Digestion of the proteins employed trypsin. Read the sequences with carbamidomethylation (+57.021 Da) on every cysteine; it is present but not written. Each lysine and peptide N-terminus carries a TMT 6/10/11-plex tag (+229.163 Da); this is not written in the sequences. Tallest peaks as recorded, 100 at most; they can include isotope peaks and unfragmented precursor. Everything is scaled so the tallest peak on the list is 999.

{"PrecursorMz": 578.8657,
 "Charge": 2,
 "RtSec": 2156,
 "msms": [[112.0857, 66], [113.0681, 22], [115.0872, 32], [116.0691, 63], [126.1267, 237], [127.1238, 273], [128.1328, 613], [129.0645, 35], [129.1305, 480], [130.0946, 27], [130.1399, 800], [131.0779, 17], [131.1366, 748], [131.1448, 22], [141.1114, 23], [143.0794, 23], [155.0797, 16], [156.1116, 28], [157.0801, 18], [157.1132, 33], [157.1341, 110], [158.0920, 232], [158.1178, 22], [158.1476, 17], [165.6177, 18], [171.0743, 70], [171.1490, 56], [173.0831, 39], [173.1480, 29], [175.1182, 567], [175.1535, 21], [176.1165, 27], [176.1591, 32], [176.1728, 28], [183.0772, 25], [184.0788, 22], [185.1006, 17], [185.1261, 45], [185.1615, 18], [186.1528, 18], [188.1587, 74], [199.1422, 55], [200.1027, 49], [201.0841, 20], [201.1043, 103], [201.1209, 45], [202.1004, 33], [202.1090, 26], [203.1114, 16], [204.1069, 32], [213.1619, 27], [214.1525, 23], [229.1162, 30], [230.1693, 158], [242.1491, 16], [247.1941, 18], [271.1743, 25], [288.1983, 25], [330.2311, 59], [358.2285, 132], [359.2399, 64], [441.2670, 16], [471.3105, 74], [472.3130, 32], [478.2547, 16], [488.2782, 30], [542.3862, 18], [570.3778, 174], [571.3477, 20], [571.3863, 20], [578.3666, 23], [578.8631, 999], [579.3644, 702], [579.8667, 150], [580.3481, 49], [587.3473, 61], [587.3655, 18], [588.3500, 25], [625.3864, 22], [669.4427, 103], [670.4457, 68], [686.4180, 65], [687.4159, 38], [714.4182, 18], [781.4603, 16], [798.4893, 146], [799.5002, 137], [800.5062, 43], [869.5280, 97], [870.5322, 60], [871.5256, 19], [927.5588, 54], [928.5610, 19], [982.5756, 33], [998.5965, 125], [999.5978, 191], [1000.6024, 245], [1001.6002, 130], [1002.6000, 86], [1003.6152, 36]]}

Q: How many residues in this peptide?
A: 8 residues long.

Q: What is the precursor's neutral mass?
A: 1155.717 Da, calculated as (m/z − 1.00728) × 2.

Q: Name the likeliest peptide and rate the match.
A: QIVVEALR
Assignment confidence: 99%

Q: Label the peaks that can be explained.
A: 112.0857 imm(R-NH3); 126.1267 tag reporter; 127.1238 tag reporter; 128.1328 tag reporter; 129.1305 tag reporter; 130.1399 tag reporter; 131.1366 tag reporter; 131.1448 tag reporter; 157.1341 AL-CO internal; 158.0920 y1-NH3+; 171.1490 VV-CO internal; 175.1182 y1+; 183.0772 EA-H2O internal; 185.1261 AL internal; 199.1422 VV internal; 201.0841 EA internal; 201.1209 VE-CO internal; 229.1162 VE internal; 230.1693 cleaved tag; 271.1743 y2-NH3+; 288.1983 y2+; 330.2311 a1+; 358.2285 b1+; 359.2399 y3+; 441.2670 IVVE internal; 471.3105 b2+; 472.3130 b2+ M+1; 488.2782 y4+; 542.3862 a3+; 570.3778 b3+; 571.3863 b3+ M+1; 578.8631 prec++; 579.3644 prec++ M+1; 579.8667 prec++ M+2; 587.3473 y5+; 588.3500 y5+ M+1; 669.4427 b4+; 670.4457 b4+ M+1; 686.4180 y6+; 687.4159 y6+ M+1; 781.4603 b5-NH3+; 798.4893 b5+; 869.5280 b6+; 870.5322 b6+ M+1

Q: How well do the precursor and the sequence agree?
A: m/z calculated: 578.8662. Resulting error: -0.9 ppm.